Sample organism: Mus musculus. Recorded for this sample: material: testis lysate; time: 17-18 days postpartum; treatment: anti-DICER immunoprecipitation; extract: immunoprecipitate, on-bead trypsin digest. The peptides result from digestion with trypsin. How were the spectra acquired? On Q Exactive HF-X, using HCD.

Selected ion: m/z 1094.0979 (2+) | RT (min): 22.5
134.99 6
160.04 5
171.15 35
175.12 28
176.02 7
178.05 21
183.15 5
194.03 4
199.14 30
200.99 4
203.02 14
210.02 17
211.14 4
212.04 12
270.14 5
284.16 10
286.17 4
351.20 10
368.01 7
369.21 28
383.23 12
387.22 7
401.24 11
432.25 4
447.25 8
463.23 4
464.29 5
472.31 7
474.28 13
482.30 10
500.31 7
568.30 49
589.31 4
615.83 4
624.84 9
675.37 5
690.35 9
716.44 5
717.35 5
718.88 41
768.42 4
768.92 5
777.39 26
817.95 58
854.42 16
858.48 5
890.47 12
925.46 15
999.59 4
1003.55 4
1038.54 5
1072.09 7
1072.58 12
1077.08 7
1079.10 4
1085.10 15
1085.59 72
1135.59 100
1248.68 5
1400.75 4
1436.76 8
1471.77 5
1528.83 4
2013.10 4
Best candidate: RTVFLVNSANQVAQQVSAVR
P(correct): 90%
Chemical formula: C94H159N31O29 | Precursor error: -4.9 ppm | Share of listed intensity explained: 17% | Measured neutral mass: 2186.181 Da | Residues the ladder does not order: R1-V6, N7-N10, Q15-V16, S17-V19
Peaks accounted for: 175.12 [y1] | 432.25 [y4] | 615.83 [b11++] | 716.44 [b6] | 858.48 [y8] | 1085.10 [p-H2O++] | 1085.59 [y10] | 1400.75 [b13] | 1471.77 [y14] | 1528.83 [b14] | 2013.10 [b19]